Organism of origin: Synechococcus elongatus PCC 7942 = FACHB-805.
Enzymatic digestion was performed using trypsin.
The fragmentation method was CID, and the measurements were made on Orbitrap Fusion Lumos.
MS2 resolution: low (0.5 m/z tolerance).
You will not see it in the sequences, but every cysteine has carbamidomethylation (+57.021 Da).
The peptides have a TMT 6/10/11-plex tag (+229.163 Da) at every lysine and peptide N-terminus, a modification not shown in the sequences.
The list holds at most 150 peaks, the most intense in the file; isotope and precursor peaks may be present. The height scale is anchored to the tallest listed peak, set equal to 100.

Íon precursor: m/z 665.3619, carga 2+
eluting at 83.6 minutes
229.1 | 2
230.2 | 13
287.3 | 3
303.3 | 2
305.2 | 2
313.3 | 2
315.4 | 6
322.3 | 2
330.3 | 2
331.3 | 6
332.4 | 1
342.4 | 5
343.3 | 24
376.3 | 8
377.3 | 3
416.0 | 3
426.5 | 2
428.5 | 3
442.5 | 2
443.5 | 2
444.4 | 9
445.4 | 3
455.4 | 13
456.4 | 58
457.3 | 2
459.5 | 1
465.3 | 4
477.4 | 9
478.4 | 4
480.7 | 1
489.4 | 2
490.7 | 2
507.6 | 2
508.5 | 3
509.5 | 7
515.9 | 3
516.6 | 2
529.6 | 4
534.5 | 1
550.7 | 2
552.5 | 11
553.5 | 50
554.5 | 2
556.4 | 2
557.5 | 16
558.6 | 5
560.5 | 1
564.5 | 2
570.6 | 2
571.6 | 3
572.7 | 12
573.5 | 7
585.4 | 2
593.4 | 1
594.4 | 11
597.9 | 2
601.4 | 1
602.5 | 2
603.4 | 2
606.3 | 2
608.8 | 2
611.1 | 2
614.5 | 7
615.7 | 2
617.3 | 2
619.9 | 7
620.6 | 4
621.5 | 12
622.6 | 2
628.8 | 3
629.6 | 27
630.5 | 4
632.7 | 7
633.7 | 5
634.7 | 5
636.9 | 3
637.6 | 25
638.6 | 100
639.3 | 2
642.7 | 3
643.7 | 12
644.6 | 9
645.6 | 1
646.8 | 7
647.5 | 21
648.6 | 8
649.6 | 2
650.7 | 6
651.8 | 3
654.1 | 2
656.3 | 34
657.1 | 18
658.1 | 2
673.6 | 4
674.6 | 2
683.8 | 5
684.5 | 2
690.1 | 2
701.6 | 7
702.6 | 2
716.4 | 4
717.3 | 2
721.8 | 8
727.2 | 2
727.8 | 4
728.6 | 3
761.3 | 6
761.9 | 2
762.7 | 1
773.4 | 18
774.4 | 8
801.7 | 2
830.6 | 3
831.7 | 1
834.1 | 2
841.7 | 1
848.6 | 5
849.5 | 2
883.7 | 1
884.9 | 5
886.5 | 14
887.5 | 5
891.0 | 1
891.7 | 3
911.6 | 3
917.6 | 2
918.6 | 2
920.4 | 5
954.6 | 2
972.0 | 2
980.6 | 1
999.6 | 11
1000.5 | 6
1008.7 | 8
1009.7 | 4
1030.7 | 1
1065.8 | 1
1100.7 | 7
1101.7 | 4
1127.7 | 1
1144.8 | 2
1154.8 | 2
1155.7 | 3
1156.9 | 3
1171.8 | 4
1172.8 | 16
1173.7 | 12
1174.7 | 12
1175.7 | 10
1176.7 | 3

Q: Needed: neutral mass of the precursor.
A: (m/z − 1.00728) × 2 = 1328.709 Da.

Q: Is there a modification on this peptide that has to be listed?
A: None.

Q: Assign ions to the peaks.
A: parent-H2O++ at 656.3, y6 at 773.4, b3 at 557.5, y7 at 886.5, y8 at 999.6, b2 at 444.4, y6 isotope at 774.4, b7 at 1008.7, b4 at 614.5, b5 at 701.6, b1 at 331.3, y8 isotope at 1000.5, b3 isotope at 558.6, b6 at 848.6, y7 isotope at 887.5, a5 at 673.6, y5 at 716.4, b7 isotope at 1009.7, b6-H2O at 830.6, b2 isotope at 445.4, b8 at 1155.7, b6 isotope at 849.5, a1 at 303.3, y2 at 322.3, b5 isotope at 702.6, y5 isotope at 717.3, b6-H2O isotope at 831.7

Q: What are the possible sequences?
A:
1. TLLGSFCFR | 99%

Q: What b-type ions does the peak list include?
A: b1, b2, b3, b4, b5, b6, b7 and b8.